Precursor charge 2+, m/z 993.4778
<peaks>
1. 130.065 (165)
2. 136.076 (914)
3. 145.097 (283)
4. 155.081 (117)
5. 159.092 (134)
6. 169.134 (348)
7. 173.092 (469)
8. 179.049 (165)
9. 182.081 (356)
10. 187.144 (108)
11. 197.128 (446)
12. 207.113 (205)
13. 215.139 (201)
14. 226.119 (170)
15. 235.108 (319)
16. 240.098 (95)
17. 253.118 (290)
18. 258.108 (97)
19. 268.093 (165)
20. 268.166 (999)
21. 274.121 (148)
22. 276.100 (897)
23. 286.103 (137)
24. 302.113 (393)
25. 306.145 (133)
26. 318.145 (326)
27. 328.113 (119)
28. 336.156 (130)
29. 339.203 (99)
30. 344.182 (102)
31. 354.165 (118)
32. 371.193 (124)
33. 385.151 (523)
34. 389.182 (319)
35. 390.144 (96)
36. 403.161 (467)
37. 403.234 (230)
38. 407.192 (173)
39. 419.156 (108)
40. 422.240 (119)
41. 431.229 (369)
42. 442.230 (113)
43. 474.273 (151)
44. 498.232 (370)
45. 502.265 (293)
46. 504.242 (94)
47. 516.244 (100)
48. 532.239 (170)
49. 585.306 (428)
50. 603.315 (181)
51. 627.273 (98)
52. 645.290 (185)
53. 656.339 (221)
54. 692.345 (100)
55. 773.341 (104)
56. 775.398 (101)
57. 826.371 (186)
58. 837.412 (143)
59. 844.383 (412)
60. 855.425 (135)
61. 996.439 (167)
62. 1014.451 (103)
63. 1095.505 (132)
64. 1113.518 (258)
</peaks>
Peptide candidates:
#1 DWTLEQASTVPVAYATAY (confidence 99%)
Formula: C91H132N20O30 | Calculated mass: 1984.9418 Da | Precursor mass error: -0.4 ppm | Matched intensity: 54% | Bonds covered: 10 of 17 | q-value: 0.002 | Observed mass: 1984.941 Da | Order taken from the database: D1-W2, S8-V10, P11-A15
Labelled peaks:
- immonium Y, 136.076
- immonium W, 159.092
- y1, 182.081
- y2-18, 235.108
- y2, 253.118
- internal PVA, 268.166
- a2, 274.121
- b2, 302.113
- internal AYA, 306.145
- y3-18, 336.156
- internal TLE, 344.182
- y3, 354.165
- internal LEQ, 371.193
- b3-18, 385.151
- b3, 403.161
- y4-18, 407.192
- internal PVAY, 431.229
- internal LEQA, 442.230
- b4-18, 498.232
- internal PVAYA, 502.265
- b4, 516.244
- internal PVAYAT, 603.315
- b5-18, 627.273
- b5, 645.290
- b6, 773.341
- b7-18, 826.371
- y8-18, 837.412
- b7, 844.383
- y8, 855.425
- b9-18, 1014.451
- b10-18, 1113.518

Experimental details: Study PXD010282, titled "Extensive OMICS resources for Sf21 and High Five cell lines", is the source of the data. Organisms in this study: Spodoptera frugiperda and Trichoplusia ni. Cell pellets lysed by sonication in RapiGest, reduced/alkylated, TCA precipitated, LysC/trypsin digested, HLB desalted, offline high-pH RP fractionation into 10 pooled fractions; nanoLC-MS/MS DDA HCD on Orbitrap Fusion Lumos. Experimental condition: strain: Sf21; material: cells; extract: tryptic peptides, high pH reversed-phase prefractionated; method: MaxQuant Andromeda peak list, HCD FTMS. Proteins were digested with trypsin. Fragment peaks have been charge-reduced to 1+ wherever their charge could be determined.